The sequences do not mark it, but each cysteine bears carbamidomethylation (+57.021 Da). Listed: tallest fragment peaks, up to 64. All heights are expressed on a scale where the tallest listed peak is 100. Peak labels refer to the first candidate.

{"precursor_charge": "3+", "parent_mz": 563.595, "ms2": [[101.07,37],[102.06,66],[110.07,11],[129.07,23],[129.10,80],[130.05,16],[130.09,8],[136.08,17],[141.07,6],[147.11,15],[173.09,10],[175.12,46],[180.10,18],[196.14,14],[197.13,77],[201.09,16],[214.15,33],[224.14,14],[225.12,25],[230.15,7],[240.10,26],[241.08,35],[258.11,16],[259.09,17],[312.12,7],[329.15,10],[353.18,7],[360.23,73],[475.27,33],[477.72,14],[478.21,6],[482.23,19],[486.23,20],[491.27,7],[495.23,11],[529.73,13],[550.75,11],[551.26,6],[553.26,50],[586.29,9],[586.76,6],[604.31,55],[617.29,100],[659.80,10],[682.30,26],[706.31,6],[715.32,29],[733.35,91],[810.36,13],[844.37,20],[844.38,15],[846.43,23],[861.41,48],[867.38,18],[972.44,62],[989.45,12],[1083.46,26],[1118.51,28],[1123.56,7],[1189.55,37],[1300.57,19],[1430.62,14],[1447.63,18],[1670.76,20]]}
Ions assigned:
175.12 y1+
360.23 y3+
475.27 y4+
604.31 y5+
733.35 y6+
861.41 y7+
989.45 y8+
495.23 y8++
1118.51 y9+
1189.55 y10+
659.80 y11++
1447.63 y12+
586.29 y5-H2O+
844.38 y7-NH3+
972.44 y8-NH3+
486.23 y8-H2O++
550.75 y9-H2O++
586.76 y10-NH3++
1300.57 y11-H2O+
1430.62 y12-NH3+
715.32 y12-H2O++
224.14 b2-H2O+
225.12 b2-NH3+
353.18 b3-H2O+
482.23 b4-H2O+
553.26 b5-H2O+
682.30 b6-H2O+
810.36 b7-H2O+
101.07 a1+
214.15 a2+
173.09 int(EA-CO)
201.09 int(EA)
240.10 int(EQ-H2O)
241.08 int(EE-H2O)
258.11 int(EQ)
259.09 int(EE)
329.15 int(AEQ)
102.06 Imm-E
Peptide candidates: {"QLEEAEQQEEDGKR": 0.99}
PTMs: none; Bond coverage: 11 of 13; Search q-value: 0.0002; Protein: Prefoldin subunit 3 (Tb07.8P12.860, Q57TZ7); Protein positions: 83-96; Protein's organism: Trypanosoma brucei; Precursor neutral mass: 1687.763 Da; Stretches of unproven order: Q1-L2, G12-K13

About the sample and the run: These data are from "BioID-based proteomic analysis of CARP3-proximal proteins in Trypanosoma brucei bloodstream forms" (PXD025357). The biological material was derived from Trypanosoma brucei. Sample conditions: material: cells; time: bloodstream form. The peptides come from proteins digested with trypsin. Data were collected on Q Exactive. Fragments with a clear isotope pattern were recalculated as singly charged ions.